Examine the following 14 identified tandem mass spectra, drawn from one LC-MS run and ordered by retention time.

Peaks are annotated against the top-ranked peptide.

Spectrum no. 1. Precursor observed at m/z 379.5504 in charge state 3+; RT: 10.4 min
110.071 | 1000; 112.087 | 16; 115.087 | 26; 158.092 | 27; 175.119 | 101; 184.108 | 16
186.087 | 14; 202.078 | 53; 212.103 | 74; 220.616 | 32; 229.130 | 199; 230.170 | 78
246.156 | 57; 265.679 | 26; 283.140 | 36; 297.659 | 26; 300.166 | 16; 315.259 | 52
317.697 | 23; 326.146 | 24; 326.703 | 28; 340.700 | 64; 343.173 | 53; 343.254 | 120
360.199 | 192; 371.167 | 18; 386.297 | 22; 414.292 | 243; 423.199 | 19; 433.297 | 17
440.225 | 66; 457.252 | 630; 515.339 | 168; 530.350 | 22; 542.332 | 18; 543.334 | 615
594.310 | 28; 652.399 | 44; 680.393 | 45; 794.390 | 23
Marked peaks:
| m/z | ion |
|---|---|
| 175.119 | y(1) +R |
| 246.156 | y(2) +A |
| 360.199 | y(3) +N |
| 457.252 | y(4) +P |
| 229.130 | y(4)++ |
| 594.310 | y(5) +H |
| 297.659 | y(5)++ |
| 794.390 | y(7) +AE |
| 343.254 | b(1) +[+229.1629]-I |
| 414.292 | b(2) +A |
| 543.334 | b(3) +E |
| 680.393 | b(4) +H |
| 340.700 | b(4)++ |
| 158.092 | y(1)-NH3 |
| 343.173 | y(3)-NH3 |
| 440.225 | y(4)-NH3 |
| 220.616 | y(4)-NH3++ |
| 315.259 | a(1) |
| 386.297 | a(2) |
| 515.339 | a(3) |
| 652.399 | a(4) |
| 184.108 | int PN-CO |
| 186.087 | int NA |
| 212.103 | int PN |
| 283.140 | int PNA |
| 110.071 | H immonium |
| 112.087 | R-NH3 immonium |
| 230.170 | cleaved tag |
Putative peptide: [+229.1629]-IAEHPNAR, secure
Order not shown by the fragments: none

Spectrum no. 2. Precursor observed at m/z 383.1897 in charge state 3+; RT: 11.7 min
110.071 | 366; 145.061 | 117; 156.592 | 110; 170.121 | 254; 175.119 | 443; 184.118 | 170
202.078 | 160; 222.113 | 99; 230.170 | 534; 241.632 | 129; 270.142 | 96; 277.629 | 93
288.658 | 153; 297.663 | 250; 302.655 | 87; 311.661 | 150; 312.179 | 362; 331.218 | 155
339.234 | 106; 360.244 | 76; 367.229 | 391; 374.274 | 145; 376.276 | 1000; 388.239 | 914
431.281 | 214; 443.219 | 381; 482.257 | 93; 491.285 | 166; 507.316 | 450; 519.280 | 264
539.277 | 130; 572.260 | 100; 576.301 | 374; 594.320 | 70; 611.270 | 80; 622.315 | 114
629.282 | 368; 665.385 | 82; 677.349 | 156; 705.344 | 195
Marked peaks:
| m/z | ion |
|---|---|
| 175.119 | y(1) +R |
| 312.179 | y(2) +H |
| 156.592 | y(2)++ |
| 443.219 | y(3) +M |
| 222.113 | y(3)++ |
| 572.260 | y(4) +E |
| 629.282 | y(5) +G |
| 331.218 | b(1) +[+229.1629]-T |
| 388.239 | b(2) +G |
| 519.280 | b(3) +M |
| 576.301 | b(4) +G |
| 705.344 | b(5) +E |
| 277.629 | y(4)-H2O++ |
| 611.270 | y(5)-H2O |
| 360.244 | a(2) |
| 491.285 | a(3) |
| 677.349 | a(5) |
| 110.071 | H immonium |
| 230.170 | cleaved tag |
Putative peptide: [+229.1629]-TGMGEMHR, secure
Order not shown by the fragments: none

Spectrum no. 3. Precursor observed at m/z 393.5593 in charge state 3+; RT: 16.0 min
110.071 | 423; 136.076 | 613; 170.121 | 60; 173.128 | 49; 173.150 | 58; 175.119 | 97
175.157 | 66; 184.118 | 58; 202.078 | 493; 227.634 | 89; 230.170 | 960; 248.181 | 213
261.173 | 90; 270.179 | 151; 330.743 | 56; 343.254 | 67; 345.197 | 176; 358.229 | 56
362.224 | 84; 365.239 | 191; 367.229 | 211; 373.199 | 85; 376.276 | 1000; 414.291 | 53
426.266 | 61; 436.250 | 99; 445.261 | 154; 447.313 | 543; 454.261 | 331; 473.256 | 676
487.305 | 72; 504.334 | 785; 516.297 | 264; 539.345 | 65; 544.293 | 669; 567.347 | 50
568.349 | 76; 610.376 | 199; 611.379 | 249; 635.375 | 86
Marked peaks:
| m/z | ion |
|---|---|
| 376.276 | y(1) +K[+229.1629] |
| 447.313 | y(2) +A |
| 504.334 | y(3) +G |
| 635.375 | y(4) +M |
| 345.197 | b(1) +[+229.1629]-D |
| 473.256 | b(2) +Q |
| 544.293 | b(3) +A |
| 487.305 | y(3)-NH3 |
| 445.261 | a(2) |
| 516.297 | a(3) |
| 230.170 | cleaved tag |
Putative peptide: [+229.1629]-DQAMGAK[+229.1629], secure
Order not shown by the fragments: none

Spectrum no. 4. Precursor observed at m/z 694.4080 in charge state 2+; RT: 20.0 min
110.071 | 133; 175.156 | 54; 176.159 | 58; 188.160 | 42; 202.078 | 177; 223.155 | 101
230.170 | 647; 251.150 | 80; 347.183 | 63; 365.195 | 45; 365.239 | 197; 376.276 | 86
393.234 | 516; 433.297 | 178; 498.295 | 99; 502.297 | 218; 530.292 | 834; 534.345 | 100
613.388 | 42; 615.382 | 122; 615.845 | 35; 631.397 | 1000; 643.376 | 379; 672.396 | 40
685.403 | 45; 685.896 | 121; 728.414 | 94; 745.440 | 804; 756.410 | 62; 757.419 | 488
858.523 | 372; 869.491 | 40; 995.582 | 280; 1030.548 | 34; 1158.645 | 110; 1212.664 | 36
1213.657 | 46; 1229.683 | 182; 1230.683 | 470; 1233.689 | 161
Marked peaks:
| m/z | ion |
|---|---|
| 376.276 | y(1) +K[+229.1629] |
| 433.297 | y(2) +G |
| 534.345 | y(3) +T |
| 631.397 | y(4) +P |
| 745.440 | y(5) +N |
| 858.523 | y(6) +I |
| 995.582 | y(7) +H |
| 498.295 | y(7)++ |
| 393.234 | b(1) +[+229.1629]-Y |
| 530.292 | b(2) +H |
| 643.376 | b(3) +I |
| 757.419 | b(4) +N |
| 613.388 | y(4)-H2O |
| 728.414 | y(5)-NH3 |
| 365.239 | a(1) |
| 502.297 | a(2) |
| 615.382 | a(3) |
| 685.403 | prec-H2O++ |
| 685.896 | prec-NH3++ |
| 223.155 | int HI-CO |
| 251.150 | int HI |
| 365.195 | int HIN |
| 110.071 | H immonium |
| 230.170 | cleaved tag |
Putative peptide: [+229.1629]-YHINPTGK[+229.1629], secure
Order not shown by the fragments: none

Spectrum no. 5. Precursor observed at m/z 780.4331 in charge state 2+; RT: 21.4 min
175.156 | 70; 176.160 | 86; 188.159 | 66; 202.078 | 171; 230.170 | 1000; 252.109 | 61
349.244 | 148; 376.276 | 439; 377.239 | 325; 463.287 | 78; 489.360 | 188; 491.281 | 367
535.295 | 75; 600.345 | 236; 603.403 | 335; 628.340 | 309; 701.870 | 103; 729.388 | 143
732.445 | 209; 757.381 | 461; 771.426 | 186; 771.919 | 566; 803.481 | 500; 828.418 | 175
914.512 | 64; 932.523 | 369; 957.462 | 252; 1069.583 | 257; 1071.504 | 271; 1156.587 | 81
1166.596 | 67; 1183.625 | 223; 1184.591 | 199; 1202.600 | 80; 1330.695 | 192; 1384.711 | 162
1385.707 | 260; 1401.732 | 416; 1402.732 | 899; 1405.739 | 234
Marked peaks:
| m/z | ion |
|---|---|
| 376.276 | y(1) +K[+229.1629] |
| 489.360 | y(2) +L |
| 603.403 | y(3) +N |
| 732.445 | y(4) +E |
| 803.481 | y(5) +A |
| 932.523 | y(6) +E |
| 1069.583 | y(7) +H |
| 535.295 | y(7)++ |
| 1183.625 | y(8) +N |
| 377.239 | b(1) +[+229.1629]-F |
| 491.281 | b(2) +N |
| 628.340 | b(3) +H |
| 757.381 | b(4) +E |
| 828.418 | b(5) +A |
| 957.462 | b(6) +E |
| 1071.504 | b(7) +N |
| 1184.591 | b(8) +L |
| 914.512 | y(6)-H2O |
| 349.244 | a(1) |
| 463.287 | a(2) |
| 600.345 | a(3) |
| 729.388 | a(4) |
| 1156.587 | a(8) |
| 771.426 | prec-H2O++ |
| 771.919 | prec-NH3++ |
| 252.109 | int NH |
| 230.170 | cleaved tag |
Putative peptide: [+229.1629]-FNHEAENLK[+229.1629], secure
Order not shown by the fragments: none

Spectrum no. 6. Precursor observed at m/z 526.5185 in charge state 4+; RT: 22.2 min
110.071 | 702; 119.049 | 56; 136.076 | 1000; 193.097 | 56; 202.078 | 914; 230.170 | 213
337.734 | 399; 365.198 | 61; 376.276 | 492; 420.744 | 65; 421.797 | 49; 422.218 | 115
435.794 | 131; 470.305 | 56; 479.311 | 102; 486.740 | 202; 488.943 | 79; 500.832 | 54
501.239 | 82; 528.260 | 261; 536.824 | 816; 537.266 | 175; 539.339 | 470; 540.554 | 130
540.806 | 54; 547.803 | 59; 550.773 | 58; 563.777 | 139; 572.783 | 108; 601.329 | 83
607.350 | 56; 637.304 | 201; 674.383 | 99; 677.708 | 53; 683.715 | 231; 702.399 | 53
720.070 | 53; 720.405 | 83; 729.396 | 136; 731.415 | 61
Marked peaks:
| m/z | ion |
|---|---|
| 376.276 | y(1) +K[+229.1629] |
| 539.339 | y(2) +Y |
| 702.399 | y(3) +Y |
| 601.329 | b(3) +[+229.1629]-FSH |
| 365.198 | b(4)++ +Q |
| 422.218 | b(5)++ +N |
| 486.740 | b(6)++ +E |
| 537.266 | b(7)++ +T |
| 572.783 | b(8)++ +A |
| 637.304 | b(9)++ +E |
| 528.260 | b(7)-H2O++ |
| 563.777 | b(8)-H2O++ |
| 110.071 | H immonium |
| 136.076 | Y immonium |
| 230.170 | cleaved tag |
Putative peptide: [+229.1629]-FSHQNETAEAGYYK[+229.1629], secure
Order not shown by the fragments: F1-H3, A10-G11

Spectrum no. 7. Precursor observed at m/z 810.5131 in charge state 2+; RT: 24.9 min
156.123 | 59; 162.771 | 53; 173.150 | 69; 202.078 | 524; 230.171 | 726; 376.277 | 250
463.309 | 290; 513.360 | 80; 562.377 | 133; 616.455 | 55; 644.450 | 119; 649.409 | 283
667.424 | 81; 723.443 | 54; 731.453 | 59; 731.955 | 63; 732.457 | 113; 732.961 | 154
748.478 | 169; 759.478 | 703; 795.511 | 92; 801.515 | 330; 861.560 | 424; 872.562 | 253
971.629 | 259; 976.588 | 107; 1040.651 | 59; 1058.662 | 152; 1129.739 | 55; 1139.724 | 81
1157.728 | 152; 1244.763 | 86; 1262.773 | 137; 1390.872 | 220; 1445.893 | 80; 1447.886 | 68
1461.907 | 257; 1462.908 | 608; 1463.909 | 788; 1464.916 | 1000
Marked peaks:
| m/z | ion |
|---|---|
| 376.277 | y(1) +K[+229.1629] |
| 463.309 | y(2) +S |
| 562.377 | y(3) +V |
| 649.409 | y(4) +S |
| 748.478 | y(5) +V |
| 861.560 | y(6) +I |
| 976.588 | y(7) +D |
| 667.424 | y(8)++ +K[+229.1629] |
| 644.450 | b(2) +[+229.1629]-GK[+229.1629] |
| 759.478 | b(3) +D |
| 872.562 | b(4) +I |
| 971.629 | b(5) +V |
| 1058.662 | b(6) +S |
| 1157.728 | b(7) +V |
| 1244.763 | b(8) +S |
| 731.453 | y(5)-NH3 |
| 1040.651 | b(6)-H2O |
| 1139.724 | b(7)-H2O |
| 616.455 | a(2) |
| 1129.739 | a(7) |
| 801.515 | prec-H2O++ |
| 230.171 | cleaved tag |
Putative peptide: [+229.1629]-GK[+229.1629]DIVSVSK[+229.1629], probable
Order not shown by the fragments: none

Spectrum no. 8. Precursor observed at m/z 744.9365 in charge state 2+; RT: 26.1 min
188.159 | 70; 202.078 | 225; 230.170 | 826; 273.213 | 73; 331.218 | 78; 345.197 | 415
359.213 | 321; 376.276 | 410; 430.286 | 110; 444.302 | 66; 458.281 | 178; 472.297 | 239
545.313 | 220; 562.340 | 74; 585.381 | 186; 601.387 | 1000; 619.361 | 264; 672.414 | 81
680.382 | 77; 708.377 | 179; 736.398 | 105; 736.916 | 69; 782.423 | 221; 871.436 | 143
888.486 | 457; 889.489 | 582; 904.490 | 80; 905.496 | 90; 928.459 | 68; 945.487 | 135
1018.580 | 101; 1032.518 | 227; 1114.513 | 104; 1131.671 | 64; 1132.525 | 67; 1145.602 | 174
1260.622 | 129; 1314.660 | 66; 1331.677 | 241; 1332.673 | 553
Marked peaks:
| m/z | ion |
|---|---|
| 376.276 | y(1) +K[+229.1629] |
| 601.387 | y(3) +PQ |
| 904.490 | y(6) +STD |
| 359.213 | b(1) +[+229.1629]-E |
| 472.297 | b(2) +I |
| 585.381 | b(3) +L |
| 672.414 | b(4) +S |
| 888.486 | b(6) +TD |
| 331.218 | a(1) |
| 444.302 | a(2) |
| 230.170 | cleaved tag |
| 905.496 | y(6) M+1 |
Putative peptide: [+229.1629]-EILSTDPQK[+229.1629], secure
Order not shown by the fragments: T5-D6, P7-Q8

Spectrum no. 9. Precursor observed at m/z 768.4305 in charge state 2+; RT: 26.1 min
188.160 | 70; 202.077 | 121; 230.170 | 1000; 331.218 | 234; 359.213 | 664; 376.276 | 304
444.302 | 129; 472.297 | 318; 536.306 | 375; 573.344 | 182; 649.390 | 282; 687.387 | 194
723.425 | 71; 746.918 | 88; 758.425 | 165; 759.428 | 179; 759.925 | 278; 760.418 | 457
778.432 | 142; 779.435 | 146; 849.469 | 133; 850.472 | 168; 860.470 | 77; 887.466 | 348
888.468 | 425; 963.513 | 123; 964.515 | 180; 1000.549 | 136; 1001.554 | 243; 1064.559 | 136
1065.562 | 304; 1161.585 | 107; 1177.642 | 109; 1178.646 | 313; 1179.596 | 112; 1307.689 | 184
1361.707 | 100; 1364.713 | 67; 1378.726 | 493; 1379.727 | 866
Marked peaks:
| m/z | ion |
|---|---|
| 376.276 | y(1) +K[+229.1629] |
| 536.306 | y(2) +C[+57.0215] |
| 649.390 | y(3) +I |
| 778.432 | y(4) +E |
| 849.469 | y(5) +A |
| 963.513 | y(6) +N |
| 1064.559 | y(7) +T |
| 1177.642 | y(8) +L |
| 359.213 | b(1) +[+229.1629]-E |
| 472.297 | b(2) +L |
| 573.344 | b(3) +T |
| 687.387 | b(4) +N |
| 758.425 | b(5) +A |
| 887.466 | b(6) +E |
| 1000.549 | b(7) +I |
| 760.418 | y(4)-H2O |
| 331.218 | a(1) |
| 444.302 | a(2) |
| 759.428 | prec-H2O++ |
| 230.170 | cleaved tag |
| 759.925 | prec-H2O++ M+1 |
Putative peptide: [+229.1629]-ELTNAEIC[+57.0215]K[+229.1629], secure
Order not shown by the fragments: none

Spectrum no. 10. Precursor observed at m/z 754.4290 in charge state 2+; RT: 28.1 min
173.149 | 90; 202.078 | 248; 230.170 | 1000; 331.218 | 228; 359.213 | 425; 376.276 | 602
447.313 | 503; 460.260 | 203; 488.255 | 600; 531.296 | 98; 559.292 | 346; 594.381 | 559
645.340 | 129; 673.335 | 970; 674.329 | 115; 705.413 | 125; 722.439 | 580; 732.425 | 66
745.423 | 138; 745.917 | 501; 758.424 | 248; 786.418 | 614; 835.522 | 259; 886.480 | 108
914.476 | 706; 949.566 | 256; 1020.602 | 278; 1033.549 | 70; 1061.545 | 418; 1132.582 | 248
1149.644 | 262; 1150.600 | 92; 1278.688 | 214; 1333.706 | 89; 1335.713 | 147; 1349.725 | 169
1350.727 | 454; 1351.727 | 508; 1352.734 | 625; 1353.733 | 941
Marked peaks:
| m/z | ion |
|---|---|
| 376.276 | y(1) +K[+229.1629] |
| 447.313 | y(2) +A |
| 594.381 | y(3) +F |
| 722.439 | y(4) +Q |
| 835.522 | y(5) +I |
| 949.566 | y(6) +N |
| 1020.602 | y(7) +A |
| 1149.644 | y(8) +E |
| 359.213 | b(1) +[+229.1629]-E |
| 488.255 | b(2) +E |
| 559.292 | b(3) +A |
| 673.335 | b(4) +N |
| 786.418 | b(5) +I |
| 914.476 | b(6) +Q |
| 1061.545 | b(7) +F |
| 1132.582 | b(8) +A |
| 705.413 | y(4)-NH3 |
| 331.218 | a(1) |
| 460.260 | a(2) |
| 531.296 | a(3) |
| 645.340 | a(4) |
| 758.424 | a(5) |
| 886.480 | a(6) |
| 1033.549 | a(7) |
| 745.423 | prec-H2O++ |
| 745.917 | prec-NH3++ |
| 230.170 | cleaved tag |
Putative peptide: [+229.1629]-EEANIQFAK[+229.1629], secure
Order not shown by the fragments: none

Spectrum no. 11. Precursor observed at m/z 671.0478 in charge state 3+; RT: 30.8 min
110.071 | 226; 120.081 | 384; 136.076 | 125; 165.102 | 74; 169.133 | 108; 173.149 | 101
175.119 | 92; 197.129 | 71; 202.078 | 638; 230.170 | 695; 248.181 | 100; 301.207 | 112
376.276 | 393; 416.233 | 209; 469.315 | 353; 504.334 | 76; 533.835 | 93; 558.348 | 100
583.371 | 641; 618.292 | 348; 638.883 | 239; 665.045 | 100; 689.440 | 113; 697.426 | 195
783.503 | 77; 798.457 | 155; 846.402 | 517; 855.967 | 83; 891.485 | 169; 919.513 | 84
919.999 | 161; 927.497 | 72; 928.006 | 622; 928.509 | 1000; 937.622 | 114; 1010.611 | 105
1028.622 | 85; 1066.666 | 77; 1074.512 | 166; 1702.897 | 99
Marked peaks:
| m/z | ion |
|---|---|
| 376.276 | y(1) +K[+229.1629] |
| 937.622 | y(4) +GFK[+229.1629] |
| 469.315 | y(4)++ |
| 1066.666 | y(5) +E |
| 533.835 | y(5)++ |
| 583.371 | y(6)++ +V |
| 697.426 | y(8)++ +ID |
| 798.457 | y(10)++ +SD |
| 855.967 | y(11)++ +D |
| 301.207 | b(1) +[+229.1629]-A |
| 416.233 | b(2) +D |
| 618.292 | b(4) +SD |
| 846.402 | b(6) +ID |
| 1074.512 | b(8) +VE |
| 665.045 | prec-H2O+++ |
| 120.081 | F immonium |
| 230.170 | cleaved tag |
Putative peptide: [+229.1629]-ADSDIDVEGFK[+229.1629]K[+229.1629], secure
Order not shown by the fragments: S3-D4, I5-D6, G9-K11

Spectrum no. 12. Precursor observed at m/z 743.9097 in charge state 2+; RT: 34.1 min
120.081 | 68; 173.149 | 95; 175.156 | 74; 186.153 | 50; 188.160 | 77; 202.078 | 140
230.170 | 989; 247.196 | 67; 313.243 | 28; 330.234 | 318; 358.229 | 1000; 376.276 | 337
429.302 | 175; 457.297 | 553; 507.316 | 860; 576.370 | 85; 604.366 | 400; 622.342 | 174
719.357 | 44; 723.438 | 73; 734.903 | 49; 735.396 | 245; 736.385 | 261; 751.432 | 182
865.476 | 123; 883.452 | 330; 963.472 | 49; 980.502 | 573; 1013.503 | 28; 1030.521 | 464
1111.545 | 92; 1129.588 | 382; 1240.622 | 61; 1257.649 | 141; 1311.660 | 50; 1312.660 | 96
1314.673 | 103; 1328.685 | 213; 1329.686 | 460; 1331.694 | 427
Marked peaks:
| m/z | ion |
|---|---|
| 376.276 | y(1) +K[+229.1629] |
| 507.316 | y(2) +M |
| 622.342 | y(3) +D |
| 736.385 | y(4) +N |
| 883.452 | y(5) +F |
| 1030.521 | y(6) +F |
| 1129.588 | y(7) +V |
| 358.229 | b(1) +[+229.1629]-Q |
| 457.297 | b(2) +V |
| 604.366 | b(3) +F |
| 751.432 | b(4) +F |
| 865.476 | b(5) +N |
| 980.502 | b(6) +D |
| 1111.545 | b(7) +M |
| 719.357 | y(4)-NH3 |
| 1013.503 | y(6)-NH3 |
| 963.472 | b(6)-NH3 |
| 330.234 | a(1) |
| 429.302 | a(2) |
| 576.370 | a(3) |
| 723.438 | a(4) |
| 734.903 | prec-H2O++ |
| 735.396 | prec-NH3++ |
| 120.081 | F immonium |
| 230.170 | cleaved tag |
Putative peptide: [+229.1629]-QVFFNDMK[+229.1629], secure
Order not shown by the fragments: none

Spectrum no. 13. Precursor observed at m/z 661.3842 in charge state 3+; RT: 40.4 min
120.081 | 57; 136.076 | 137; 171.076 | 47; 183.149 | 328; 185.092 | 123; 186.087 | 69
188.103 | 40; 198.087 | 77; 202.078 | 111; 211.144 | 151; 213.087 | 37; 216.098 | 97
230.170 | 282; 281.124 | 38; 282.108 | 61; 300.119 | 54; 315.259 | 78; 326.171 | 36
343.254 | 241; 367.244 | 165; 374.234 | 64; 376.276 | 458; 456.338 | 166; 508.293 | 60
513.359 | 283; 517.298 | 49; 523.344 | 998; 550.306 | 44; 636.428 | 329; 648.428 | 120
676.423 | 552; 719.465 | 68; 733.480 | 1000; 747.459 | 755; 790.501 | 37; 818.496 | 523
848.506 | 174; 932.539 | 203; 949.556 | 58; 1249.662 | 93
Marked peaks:
| m/z | ion |
|---|---|
| 376.276 | y(1) +K[+229.1629] |
| 523.344 | y(2) +F |
| 636.428 | y(3) +L |
| 733.480 | y(4) +P |
| 367.244 | y(4)++ |
| 848.506 | y(5) +D |
| 949.556 | y(6) +T |
| 343.254 | b(1) +[+229.1629]-I |
| 456.338 | b(2) +I |
| 513.359 | b(3) +G |
| 676.423 | b(4) +Y |
| 747.459 | b(5) +A |
| 818.496 | b(6) +A |
| 932.539 | b(7) +N |
| 1249.662 | b(10) +TTD |
| 315.259 | a(1) |
| 648.428 | a(4) |
| 719.465 | a(5) |
| 790.501 | a(6) |
| 183.149 | int PL-CO |
| 185.092 | int DP-CO |
| 186.087 | int AN |
| 188.103 | int NT-CO |
| 198.087 | int NT-H2O |
| 211.144 | int PL |
| 213.087 | int DP |
| 216.098 | int NT |
| 326.171 | int DPL |
| 120.081 | F immonium |
| 136.076 | Y immonium |
| 230.170 | cleaved tag |
Putative peptide: [+229.1629]-IIGYAANTTDPLFK[+229.1629], secure
Order not shown by the fragments: none

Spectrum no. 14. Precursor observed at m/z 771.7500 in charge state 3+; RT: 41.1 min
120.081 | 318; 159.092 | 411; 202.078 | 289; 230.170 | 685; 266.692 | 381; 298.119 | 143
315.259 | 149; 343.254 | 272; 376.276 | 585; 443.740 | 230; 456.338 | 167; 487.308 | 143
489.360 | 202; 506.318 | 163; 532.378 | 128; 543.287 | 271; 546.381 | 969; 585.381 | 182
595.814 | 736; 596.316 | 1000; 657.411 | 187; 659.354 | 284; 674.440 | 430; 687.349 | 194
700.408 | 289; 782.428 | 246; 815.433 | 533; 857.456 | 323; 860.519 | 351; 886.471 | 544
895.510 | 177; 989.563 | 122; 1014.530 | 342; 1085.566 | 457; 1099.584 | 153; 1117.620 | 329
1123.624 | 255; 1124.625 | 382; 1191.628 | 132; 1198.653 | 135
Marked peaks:
| m/z | ion |
|---|---|
| 532.378 | y(2) +K[+229.1629]R |
| 266.692 | y(2)++ |
| 595.814 | y(8)++ |
| 343.254 | b(1) +[+229.1629]-L |
| 506.318 | b(2) +Y |
| 782.428 | b(4) +FE |
| 895.510 | b(5) +L |
| 1123.624 | b(7) +ID |
| 315.259 | a(1) |
| 120.081 | F immonium |
| 230.170 | cleaved tag |
| 596.316 | y(8)++ M+1 |
Putative peptide: [+229.1629]-LYFELIDPETTDDK[+229.1629]R, probable
Order not shown by the fragments: F3-E4, I6-D7, P8-D13, K14-R15

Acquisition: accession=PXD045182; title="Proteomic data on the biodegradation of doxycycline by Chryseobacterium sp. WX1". Derived from Chryseobacterium sp. P567. Sample details: strain: WX1; material: cells; time: 24 h; medium: doxycycline degradation medium. Cleaved with trypsin. The peptide ions were fragmented by HCD; the mass spectrometer was Orbitrap Exploris 480.